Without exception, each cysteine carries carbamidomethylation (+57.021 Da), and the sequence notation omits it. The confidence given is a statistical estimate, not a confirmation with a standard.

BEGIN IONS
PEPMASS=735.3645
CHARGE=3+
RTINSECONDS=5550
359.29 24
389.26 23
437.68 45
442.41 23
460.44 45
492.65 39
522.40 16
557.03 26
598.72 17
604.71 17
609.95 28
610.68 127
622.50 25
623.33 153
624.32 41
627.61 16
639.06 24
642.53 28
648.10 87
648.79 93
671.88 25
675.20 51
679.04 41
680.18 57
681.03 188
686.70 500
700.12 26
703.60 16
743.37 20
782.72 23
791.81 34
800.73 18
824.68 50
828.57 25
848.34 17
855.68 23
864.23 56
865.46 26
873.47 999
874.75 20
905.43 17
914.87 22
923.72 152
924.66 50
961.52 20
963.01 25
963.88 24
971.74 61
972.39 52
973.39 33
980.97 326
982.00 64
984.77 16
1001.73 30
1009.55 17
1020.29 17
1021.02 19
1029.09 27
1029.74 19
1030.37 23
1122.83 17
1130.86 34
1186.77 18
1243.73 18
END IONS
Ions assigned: 623.33 (y5), 873.47 (y7), 1001.73 (y8), 1243.73 (y10), 622.50 (y10++), 679.04 (y11++), 824.68 (y13++), 923.72 (y15++), 980.97 (y16++), 1029.09 (y17++), 686.70 (y17+++), 359.29 (b3), 460.44 (b4), 791.81 (b13++), 648.10 (y16-H2O+++), 442.41 (b4-H2O), 624.32 (y5 isotope)
Rank 1: FPNTPYQLLEQHITCNTK (0.99)
Mods: only the fixed ones | Formula: C98H150N26O30S | Share of listed intensity explained: 61% | Backbone bonds with an ion: 10 of 17 | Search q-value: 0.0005 | Precursor neutral mass: 2203.072 Da

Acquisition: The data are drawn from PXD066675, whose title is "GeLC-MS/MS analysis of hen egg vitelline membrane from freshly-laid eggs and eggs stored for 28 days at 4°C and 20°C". Organism of origin: Gallus gallus. The study asks how the proteome of the hen egg vitelline membrane changes during 28 days of egg storage at 4 °C and at 20 °C. Membranes from freshly laid eggs and from stored eggs were pooled (six pools of four eggs per condition) and analysed by label-free GeLC-MS/MS in technical triplicate. Recorded for this sample: strain: Lohmann Tradition laying hens; material: egg vitelline membrane; time: 28 days storage; treatment: storage at 4 °C. The proteins were cleaved with trypsin. Acquisition instrument: LTQ Orbitrap Velos. Fragment masses are of low resolution, good to about 0.5 m/z.